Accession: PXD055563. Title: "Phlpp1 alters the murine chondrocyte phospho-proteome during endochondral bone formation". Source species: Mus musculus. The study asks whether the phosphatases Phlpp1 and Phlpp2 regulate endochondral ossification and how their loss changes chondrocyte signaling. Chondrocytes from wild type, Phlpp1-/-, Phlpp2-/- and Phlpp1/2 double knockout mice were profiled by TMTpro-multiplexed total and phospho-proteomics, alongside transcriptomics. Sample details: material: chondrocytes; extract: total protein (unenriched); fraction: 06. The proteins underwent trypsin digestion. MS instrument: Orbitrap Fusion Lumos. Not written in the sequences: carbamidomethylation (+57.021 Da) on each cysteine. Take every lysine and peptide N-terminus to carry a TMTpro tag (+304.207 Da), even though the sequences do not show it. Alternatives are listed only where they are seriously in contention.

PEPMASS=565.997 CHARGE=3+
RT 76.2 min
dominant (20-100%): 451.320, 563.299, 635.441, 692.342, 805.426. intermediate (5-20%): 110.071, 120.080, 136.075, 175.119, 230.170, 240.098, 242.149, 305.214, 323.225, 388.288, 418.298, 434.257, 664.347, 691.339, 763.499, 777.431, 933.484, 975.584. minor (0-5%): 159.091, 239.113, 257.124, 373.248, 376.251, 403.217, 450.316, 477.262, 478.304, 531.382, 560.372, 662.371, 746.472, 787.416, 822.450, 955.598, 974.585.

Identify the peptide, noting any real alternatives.
EEELQQALK 0.99

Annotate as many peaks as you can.
451.320 [y1] | 635.441 [y3] | 763.499 [y4] | 434.257 [b1] | 563.299 [b2] | 692.342 [b3] | 805.426 [b4] | 933.484 [b5] | 746.472 [y4-17] | 787.416 [b4-18] | 664.347 [a3] | 777.431 [a4] | 242.149 [int. LQ] | 257.124 [int. QQ] | 305.214 [cleaved tag]